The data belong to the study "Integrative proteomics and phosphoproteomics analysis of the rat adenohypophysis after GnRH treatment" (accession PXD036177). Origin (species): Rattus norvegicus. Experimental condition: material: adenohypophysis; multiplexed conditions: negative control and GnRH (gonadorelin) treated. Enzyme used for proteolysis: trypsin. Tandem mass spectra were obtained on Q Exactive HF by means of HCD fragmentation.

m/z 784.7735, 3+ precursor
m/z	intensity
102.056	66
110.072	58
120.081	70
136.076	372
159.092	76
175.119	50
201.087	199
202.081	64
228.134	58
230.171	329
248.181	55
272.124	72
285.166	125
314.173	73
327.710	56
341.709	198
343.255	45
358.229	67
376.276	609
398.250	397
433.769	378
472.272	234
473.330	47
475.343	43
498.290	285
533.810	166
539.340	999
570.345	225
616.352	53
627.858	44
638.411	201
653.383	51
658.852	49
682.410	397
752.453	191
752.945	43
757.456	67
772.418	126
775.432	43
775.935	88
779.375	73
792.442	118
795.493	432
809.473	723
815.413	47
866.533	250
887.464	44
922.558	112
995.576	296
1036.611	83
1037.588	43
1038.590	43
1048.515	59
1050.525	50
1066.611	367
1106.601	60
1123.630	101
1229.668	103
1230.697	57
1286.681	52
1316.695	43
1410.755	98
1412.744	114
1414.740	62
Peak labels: y1 +K[+229.1629] = 376.276, y2 +Y = 539.340, y3 +V = 638.411, y4 +N = 752.453, y5 +G = 809.473, y6 +L = 922.558, y7 +N = 1036.611, y8 +S = 1123.630, y9 +Y = 1286.681, b1 +[+229.1629]-Q = 358.229, b2 +N = 472.272, b4 +PL = 682.410, b5 +L = 795.493, b6 +A = 866.533, b7 +E = 995.576, b8 +A = 1066.611, b9 +Y = 1229.668, b10 +S = 1316.695, y5-NH3 = 792.442, y8-NH3 = 1106.601, b11-H2O = 1412.744, AE internal = 201.087, SN internal = 202.081, NL internal = 228.134, AEA internal = 272.124, LAE internal = 314.173, immonium E = 102.056, immonium Y = 136.076, tag ion = 230.171
Rank 1: [+229.1629]-QNPLLAEAYSNLGNVYK[+229.1629]
Match confidence: 0.99
Mods: a TMT 6/10/11-plex tag on the N-terminus and a TMT 6/10/11-plex tag on K17 | Chemical formula: C101[13C]8H172N24[15N]2O31 | Monoisotopic mass: 2351.2891 Da | Precursor error: +4.1 ppm | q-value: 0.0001 | Source protein: UDP-N-acetylglucosamine--peptide N-acetylglucosaminyltransferase 110 kDa subunit (Ogt, P56558) | Position in protein: 74-90 | Neutral mass: 2351.299 Da